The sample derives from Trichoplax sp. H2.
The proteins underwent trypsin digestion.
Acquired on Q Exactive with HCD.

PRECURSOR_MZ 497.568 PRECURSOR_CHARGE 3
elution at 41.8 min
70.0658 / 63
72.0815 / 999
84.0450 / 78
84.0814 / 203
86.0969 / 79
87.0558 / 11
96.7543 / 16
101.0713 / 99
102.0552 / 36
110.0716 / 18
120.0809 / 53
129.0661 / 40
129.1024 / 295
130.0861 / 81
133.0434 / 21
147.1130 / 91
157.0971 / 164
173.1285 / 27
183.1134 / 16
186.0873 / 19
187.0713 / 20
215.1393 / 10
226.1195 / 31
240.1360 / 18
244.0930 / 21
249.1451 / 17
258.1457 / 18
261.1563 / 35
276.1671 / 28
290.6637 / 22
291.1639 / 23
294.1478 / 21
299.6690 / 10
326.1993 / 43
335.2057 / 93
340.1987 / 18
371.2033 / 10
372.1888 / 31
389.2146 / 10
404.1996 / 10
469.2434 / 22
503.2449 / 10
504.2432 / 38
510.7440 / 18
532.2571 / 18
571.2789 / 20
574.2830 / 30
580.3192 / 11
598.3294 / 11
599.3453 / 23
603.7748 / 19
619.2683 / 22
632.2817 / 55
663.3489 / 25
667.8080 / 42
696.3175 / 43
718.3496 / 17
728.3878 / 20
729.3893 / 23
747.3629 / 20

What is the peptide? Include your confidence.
{"VGAGGEC[Carbamidomethyl]LKDDQNK": 0.99}

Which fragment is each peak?
72.0815 imm(V)
84.0450 imm(E-H2O)
84.0814 imm(K-NH3)
86.0969 imm(L/I)
87.0558 imm(N)
101.0713 imm(Q)
102.0552 imm(E)
129.0661 internal GA
129.1024 a2
130.0861 y1-NH3
133.0434 imm(C(cam))
147.1130 y1
157.0971 b2
186.0873 internal GAG
187.0713 internal GE
244.0930 internal DQ
261.1563 y2
371.2033 y3-H2O
372.1888 y3-NH3
389.2146 y3
504.2432 y4
510.7440 y8++
603.7748 y10++
619.2683 y5
632.2817 y11++
667.8080 y12++
696.3175 y13++
747.3629 y6

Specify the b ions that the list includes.
b2.